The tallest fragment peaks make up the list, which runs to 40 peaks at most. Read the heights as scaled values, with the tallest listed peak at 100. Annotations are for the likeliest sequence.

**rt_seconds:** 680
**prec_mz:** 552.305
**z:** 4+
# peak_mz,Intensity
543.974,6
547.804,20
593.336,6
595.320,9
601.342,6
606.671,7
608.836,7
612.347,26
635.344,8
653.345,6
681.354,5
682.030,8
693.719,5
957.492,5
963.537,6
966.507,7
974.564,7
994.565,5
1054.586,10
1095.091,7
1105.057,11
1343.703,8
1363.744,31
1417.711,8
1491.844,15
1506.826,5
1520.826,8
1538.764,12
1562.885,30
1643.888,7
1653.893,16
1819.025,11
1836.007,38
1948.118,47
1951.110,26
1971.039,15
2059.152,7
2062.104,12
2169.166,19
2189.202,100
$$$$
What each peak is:
1948.12 → y18
1363.74 → y12
1562.89 → y14
612.35 → y17^3
547.80 → precursor-18^4
1971.04 → b18-18
1491.84 → y13
1343.70 → b13-18
974.56 → y18^2
608.84 → y11^2
2059.15 → y19-18
593.34 → y16^3
681.35 → b13^2
Peptide: EELGSKAKFAGRSFRNPLAK [90%]
Calculated monoisotopic mass: 2205.2018 Da
Intensity explained: 38%
Backbone bonds with an ion: 8 of 19
Protein match: Alpha-enolase (Eno1, P17182)
Species: Mus musculus
Neutral mass: 2205.191 Da
Order not fixed by the main ion series: S5-K6, A10-S13, F14-K20

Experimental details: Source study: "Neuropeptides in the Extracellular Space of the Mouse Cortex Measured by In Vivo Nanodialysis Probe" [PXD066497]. The biological source of the sample is Mus musculus. Protease: none. The mass spectrometer used for acquisition was timsTOF Pro.